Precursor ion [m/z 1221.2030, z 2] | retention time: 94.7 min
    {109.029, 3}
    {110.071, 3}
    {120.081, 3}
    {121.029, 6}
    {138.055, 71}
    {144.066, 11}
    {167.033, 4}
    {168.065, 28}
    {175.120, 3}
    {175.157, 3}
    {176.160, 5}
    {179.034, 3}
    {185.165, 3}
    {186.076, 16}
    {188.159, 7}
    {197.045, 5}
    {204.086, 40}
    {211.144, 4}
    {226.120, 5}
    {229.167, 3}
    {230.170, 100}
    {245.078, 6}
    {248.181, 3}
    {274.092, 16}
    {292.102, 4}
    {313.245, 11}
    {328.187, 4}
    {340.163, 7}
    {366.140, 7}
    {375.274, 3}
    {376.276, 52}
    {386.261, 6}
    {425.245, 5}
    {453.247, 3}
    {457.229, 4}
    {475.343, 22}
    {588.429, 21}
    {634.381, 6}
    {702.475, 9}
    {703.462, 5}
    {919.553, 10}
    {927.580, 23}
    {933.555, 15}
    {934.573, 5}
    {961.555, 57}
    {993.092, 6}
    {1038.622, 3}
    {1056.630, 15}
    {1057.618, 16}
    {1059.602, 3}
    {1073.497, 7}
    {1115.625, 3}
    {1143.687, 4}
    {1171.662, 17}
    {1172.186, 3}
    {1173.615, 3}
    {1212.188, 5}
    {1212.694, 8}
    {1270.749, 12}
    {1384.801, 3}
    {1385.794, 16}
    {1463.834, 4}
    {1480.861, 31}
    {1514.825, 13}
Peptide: VLDEFK[TMT6plex]PLVDEPQNLVK[TMT6plex] - 0.99
PTMs: a TMT 6/10/11-plex tag on K6 and a TMT 6/10/11-plex tag on K17 | Molecular formula: C107[13C]8H187N23[15N]2O32 | Matched intensity: 62% | Backbone bonds with an ion: 11 of 16 | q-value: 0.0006 | Measured neutral mass: 2440.391 Da | Order not shown by the fragments: V1-D3, P7-V9, P12-Q13
Peak annotations: 376.276 (y1 +K[TMT6plex]); 475.343 (y2 +V); 588.429 (y3 +L); 702.475 (y4 +N); 927.580 (y6 +PQ); 1056.630 (y7 +E); 1171.662 (y8 +D); 1480.861 (y11 +PLV); 919.553 (y12²⁺ +K[TMT6plex]); 993.092 (y13²⁺ +F); 1057.618 (y14²⁺ +E); 328.187 (b3 +VLD); 457.229 (b4 +E); 961.555 (b6 +FK[TMT6plex]); 1270.749 (b9 +PLV); 1385.794 (b10 +D); 1514.825 (b11 +E); 1038.622 (y7-H2O); 1463.834 (y11-NH3); 185.165 (a2); 933.555 (a6); 1212.188 (p-H2O²⁺); 1212.694 (p-NH3²⁺); 211.144 (int. PL); 226.120 (int. PQ); 245.078 (int. DE); 340.163 (int. PQN); 453.247 (int. PQNL); 634.381 (int. EFK[TMT6plex]); 120.081 (immonium F); 230.170 (cleaved tag)

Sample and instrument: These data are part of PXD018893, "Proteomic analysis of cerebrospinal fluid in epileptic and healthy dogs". Sample from Canis lupus familiaris. Sample details: material: cerebrospinal fluid. Digestion protease: trypsin. Spectra were acquired on Q Exactive Plus.